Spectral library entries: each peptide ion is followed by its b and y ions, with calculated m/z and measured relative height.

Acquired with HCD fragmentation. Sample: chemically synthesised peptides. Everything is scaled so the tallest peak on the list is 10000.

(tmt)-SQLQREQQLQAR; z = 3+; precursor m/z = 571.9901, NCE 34
- 175.119/10000 "y(1)"
- 246.156/2200 "y(2)"
- 317.202/1400 "b(1)"
- 374.215/2800 "y(3)"
- 421.756/3501 "b(5)^2+"
- 445.261/6499 "b(2)"
- 486.277/2400 "b(6)^2+"
- 487.299/3701 "y(4)"
- 514.783/800 "y(8)^2+"
- 550.307/4700 "b(7)^2+"
- 558.345/8301 "b(3)"
- 578.813/1000 "y(9)^2+"
- 614.336/9600 "b(8)^2+"
- 615.357/4500 "y(5)"
- 635.355/1100 "y(10)^2+"
- 670.878/7598 "b(9)^2+"
- 686.403/2200 "b(4)"
- 699.384/1899 "y(11)^2+"
- 734.907/10000 "b(10)^2+"
- 743.416/6099 "y(6)"
- 770.426/5601 "b(11)^2+"
- 872.458/2900 "y(7)"

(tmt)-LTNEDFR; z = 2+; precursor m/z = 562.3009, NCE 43
- 175.119/3701 "y(1)"
- 322.187/10000 "y(2)"
- 343.254/1500 "b(1)"
- 437.214/300 "y(3)"
- 444.302/600 "b(2)"
- 558.345/700 "b(3)"
- 687.387/500 "b(4)"
- 781.348/200 "y(6)"
- 802.414/1100 "b(5)"

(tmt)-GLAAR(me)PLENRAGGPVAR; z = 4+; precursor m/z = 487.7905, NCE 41
- 175.119/7300 "y(1)"
- 221.642/1801 "y(4)^2+"
- 246.156/1500 "y(2)"
- 250.153/300 "y(5)^2+"
- 287.192/2300 "b(1)"
- 314.182/200 "y(7)^2+"
- 345.224/1700 "y(3)"
- 356.737/3601 "b(5)^2+"
- 392.233/300 "y(8)^2+"
- 400.276/6699 "b(2)"
- 405.263/300 "b(6)^2+"
- 412.898/600 "y(12)^3+"
- 441.268/900 "b(10)^3+"
- 442.277/200 "y(4)"
- 449.254/5098 "y(9)^2+"
- 461.805/2000 "b(7)^2+"
- 471.313/10000 "b(3)"
- 483.954/300 "b(12)^3+"
- 493.283/500 "y(14)^3+"
- 499.299/1801 "y(5)"
- 502.962/2600 "b(13)^3+"
- 513.776/2300 "y(10)^2+"
- 516.962/500 "y(15)^3+"
- 526.327/3799 "b(8)^2+"
- 535.312/800 "b(14)^3+"
- 542.350/4399 "b(4)"
- 554.657/3999 "y(16)^3+"
- 556.320/4900 "y(6)"
- 568.335/1000 "b(15)^3+"
- 570.318/3601 "y(11)^2+"
- 583.348/2500 "b(9)^2+"
- 592.014/500 "b(16)^3+"
- 618.844/10000 "y(12)^2+"
- 627.357/3899 "y(7)"
- 739.421/300 "y(14)^2+"
- 753.939/600 "b(13)^2+"
- 887.518/400 "b(16)^2+"

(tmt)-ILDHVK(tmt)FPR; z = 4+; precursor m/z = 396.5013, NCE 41
- 175.119/2200 "y(1)"
- 272.172/1700 "y(2)"
- 338.213/300 "y(6)^3+"
- 343.254/4800 "b(1)"
- 354.716/1200 "b(4)^2+"
- 388.753/4800 "y(4)^2+"
- 419.240/1100 "y(3)"
- 438.287/4199 "y(5)^2+"
- 456.338/2200 "b(2)"
- 506.816/900 "y(6)^2+"
- 564.330/200 "y(7)^2+"
- 571.365/10000 "b(3)"
- 620.872/200 "y(8)^2+"
- 708.424/600 "b(4)"

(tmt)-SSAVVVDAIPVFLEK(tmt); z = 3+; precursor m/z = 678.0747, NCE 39
- 317.202/300 "b(1)"
- 376.276/3899 "y(1)"
- 404.234/300 "b(2)"
- 475.271/2100 "b(3)"
- 481.300/1000 "y(6)^2+"
- 505.318/4900 "y(2)"
- 574.340/10000 "b(4)"
- 618.402/3799 "y(3)"
- 673.408/8901 "b(5)"
- 765.471/6099 "y(4)"
- 772.477/1500 "b(6)"
- 864.539/1300 "y(5)"
- 887.504/6299 "b(7)"
- 958.541/6001 "b(8)"
- 961.592/8398 "y(6)"
- 1071.625/1300 "b(9)"
- 1074.676/200 "y(7)"

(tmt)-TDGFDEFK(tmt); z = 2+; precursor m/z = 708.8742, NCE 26
- 331.218/2200 "b(1)"
- 376.276/2200 "y(1)"
- 446.245/10000 "b(2)"
- 503.266/800 "b(3)"
- 523.344/3401 "y(2)"
- 650.335/1000 "b(4)"
- 652.387/8901 "y(3)"
- 765.362/9399 "b(5)"
- 767.414/1500 "y(4)"
- 894.404/3000 "b(6)"
- 914.482/700 "y(5)"
- 971.504/9199 "y(6)"
- 1041.473/1500 "b(7)"
- 1086.531/2300 "y(7)"

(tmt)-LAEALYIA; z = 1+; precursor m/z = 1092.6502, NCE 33
- 343.254/2500 "b(1)"
- 414.291/2200 "b(2)"
- 543.334/6001 "b(3)"
- 614.371/8999 "b(4)"
- 727.455/10000 "b(5)"
- 890.518/7002 "b(6)"
- 1003.603/2200 "b(7)"

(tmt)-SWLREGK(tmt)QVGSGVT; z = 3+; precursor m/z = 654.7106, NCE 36
- 120.066/7002 "y(1)"
- 219.134/2000 "y(2)"
- 317.202/5000 "b(1)"
- 386.737/3000 "b(4)^2+"
- 451.258/2000 "b(5)^2+"
- 503.282/5000 "b(2)"
- 616.366/3000 "b(3)"
- 658.398/2000 "b(7)^2+"
- 722.427/3000 "b(8)^2+"
- 730.425/2000 "y(12)^2+"
- 771.961/1000 "b(9)^2+"
- 772.467/2000 "b(4)"
- 800.472/1000 "b(10)^2+"
- 823.465/3000 "y(13)^2+"
- 843.988/6001 "b(11)^2+"
- 872.499/10000 "b(12)^2+"
- 922.033/1000 "b(13)^2+"
- 1061.615/1000 "y(9)"

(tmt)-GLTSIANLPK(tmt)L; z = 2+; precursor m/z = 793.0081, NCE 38
- 287.192/1500 "b(1)"
- 400.276/2300 "b(2)"
- 501.323/1700 "b(3)"
- 586.413/10000 "y(3)"
- 588.355/2900 "b(4)"
- 699.497/1801 "y(4)"
- 701.440/2200 "b(5)"
- 727.461/2800 "b(10)^2+"
- 772.477/2300 "b(6)"
- 813.540/1500 "y(5)"
- 884.577/2100 "y(6)"
- 886.520/4500 "b(7)"
- 997.661/400 "y(7)"
- 999.604/2900 "b(8)"
- 1084.693/700 "y(8)"
- 1185.740/400 "y(9)"

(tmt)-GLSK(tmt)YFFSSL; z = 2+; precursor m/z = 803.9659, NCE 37
- 132.102/300 "y(1)"
- 219.134/900 "y(2)"
- 287.192/1801 "b(1)"
- 306.166/200 "y(3)"
- 400.276/1801 "b(2)"
- 453.234/200 "y(4)"
- 487.308/1100 "b(3)"
- 504.318/6001 "b(5)^2+"
- 577.852/10000 "b(6)^2+"
- 651.387/7100 "b(7)^2+"
- 694.903/5498 "b(8)^2+"
- 738.419/2500 "b(9)^2+"
- 844.566/500 "b(4)"
- 1007.629/600 "b(5)"
- 1120.624/400 "y(7)"
- 1154.697/300 "b(6)"
- 1207.656/600 "y(8)"
- 1301.766/200 "b(7)"
- 1320.740/300 "y(9)"

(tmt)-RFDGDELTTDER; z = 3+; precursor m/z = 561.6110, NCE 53
- 175.119/7500 "y(1)"
- 193.639/2100 "b(1)^2+"
- 267.173/200 "b(2)^2+"
- 304.162/10000 "y(2)"
- 324.687/4399 "b(3)^2+"
- 353.198/700 "b(4)^2+"
- 386.271/600 "b(1)"
- 410.711/6699 "b(5)^2+"
- 419.188/400 "y(3)"
- 475.232/1100 "b(6)^2+"
- 520.236/300 "y(4)"
- 533.340/200 "b(2)"
- 621.284/400 "y(5)"
- 648.367/500 "b(3)"
- 705.388/200 "b(4)"
- 734.368/100 "y(6)"
- 820.415/1000 "b(5)"
- 949.458/200 "b(6)"

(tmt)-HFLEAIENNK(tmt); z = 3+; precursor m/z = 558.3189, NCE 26
- 245.663/100 "y(2)^2+"
- 257.652/300 "b(2)^2+"
- 302.684/300 "y(3)^2+"
- 314.194/700 "b(3)^2+"
- 367.229/500 "b(1)"
- 376.276/1700 "y(1)"
- 378.716/4199 "b(4)^2+"
- 414.234/10000 "b(5)^2+"
- 423.748/200 "y(5)^2+"
- 470.776/800 "b(6)^2+"
- 490.319/2200 "y(2)"
- 514.298/1100 "b(2)"
- 535.298/1100 "b(7)^2+"
- 592.319/300 "b(8)^2+"
- 604.362/4500 "y(3)"
- 627.382/800 "b(3)"
- 733.404/3999 "y(4)"
- 756.424/1600 "b(4)"
- 827.461/4700 "b(5)"
- 846.488/500 "y(5)"
- 917.525/200 "y(6)"
- 940.545/1200 "b(6)"
- 1069.588/400 "b(7)"

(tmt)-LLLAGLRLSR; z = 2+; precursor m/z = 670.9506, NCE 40
- 175.119/5698 "y(1)"
- 262.151/900 "y(2)"
- 343.254/10000 "b(1)"
- 375.235/800 "y(3)"
- 456.338/6499 "b(2)"
- 483.837/3401 "b(7)^2+"
- 569.422/3501 "b(3)"
- 583.895/2500 "b(9)^2+"
- 640.460/3000 "b(4)"
- 697.481/2900 "b(5)"
- 701.442/1100 "y(6)"
- 772.479/1200 "y(7)"
- 810.565/1200 "b(6)"
- 885.563/1300 "y(8)"
- 966.666/600 "b(7)"
- 998.647/1801 "y(9)"

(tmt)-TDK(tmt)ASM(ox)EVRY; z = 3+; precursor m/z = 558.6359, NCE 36
- 182.081/961 "y(1)"
- 331.218/577 "b(1)"
- 338.182/385 "y(2)"
- 402.255/1154 "b(3)^2+"
- 437.251/10000 "y(3)"
- 437.774/1538 "b(4)^2+"
- 481.290/3269 "b(5)^2+"
- 554.807/1538 "b(6)^2+"
- 566.293/961 "y(4)"
- 614.831/1154 "y(8)^2+"
- 619.329/4231 "b(7)^2+"
- 668.863/961 "b(8)^2+"
- 672.345/385 "y(9)^2+"